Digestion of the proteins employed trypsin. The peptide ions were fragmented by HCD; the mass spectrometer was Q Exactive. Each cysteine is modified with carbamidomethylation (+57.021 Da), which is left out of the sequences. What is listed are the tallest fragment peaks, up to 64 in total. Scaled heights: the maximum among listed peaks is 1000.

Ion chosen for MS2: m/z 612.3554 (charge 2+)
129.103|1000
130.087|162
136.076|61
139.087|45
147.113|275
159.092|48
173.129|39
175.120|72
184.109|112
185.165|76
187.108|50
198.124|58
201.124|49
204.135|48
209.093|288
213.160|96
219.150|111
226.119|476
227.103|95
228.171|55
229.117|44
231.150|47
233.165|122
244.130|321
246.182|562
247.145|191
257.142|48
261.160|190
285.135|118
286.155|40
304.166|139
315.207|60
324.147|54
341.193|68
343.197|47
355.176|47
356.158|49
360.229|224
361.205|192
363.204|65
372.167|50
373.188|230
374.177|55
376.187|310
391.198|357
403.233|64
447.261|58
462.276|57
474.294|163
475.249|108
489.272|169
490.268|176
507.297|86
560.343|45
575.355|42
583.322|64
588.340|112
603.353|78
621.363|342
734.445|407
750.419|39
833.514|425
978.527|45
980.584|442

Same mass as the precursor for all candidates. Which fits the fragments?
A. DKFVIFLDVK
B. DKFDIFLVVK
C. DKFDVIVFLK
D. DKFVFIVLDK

A: DKFVIFLDVK.

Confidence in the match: 0.99
What each peak is:
- y1-H2O, 129.103
- y1-NH3, 130.087
- y1, 147.113
- int VI-CO, 185.165
- int LD-CO, 201.124
- int VI, 213.160
- int FV-CO, 219.150
- b2-H2O, 226.119
- b2-NH3, 227.103
- y2-H2O, 228.171
- int LD, 229.117
- int IF-CO, 233.165
- b2, 244.130
- y2, 246.182
- int FV, 247.145
- int IF, 261.160
- y3-H2O, 343.197
- int FVI, 360.229
- y3, 361.205
- a3, 363.204
- b3-H2O, 373.188
- int FLD, 376.187
- b3, 391.198
- y4, 474.294
- int IFLD, 489.272
- b4, 490.268
- int FVIF, 507.297
- a5, 575.355
- b5, 603.353
- y5, 621.363
- y6, 734.445
- b6, 750.419
- y7, 833.514
- b8, 978.527
- y8, 980.584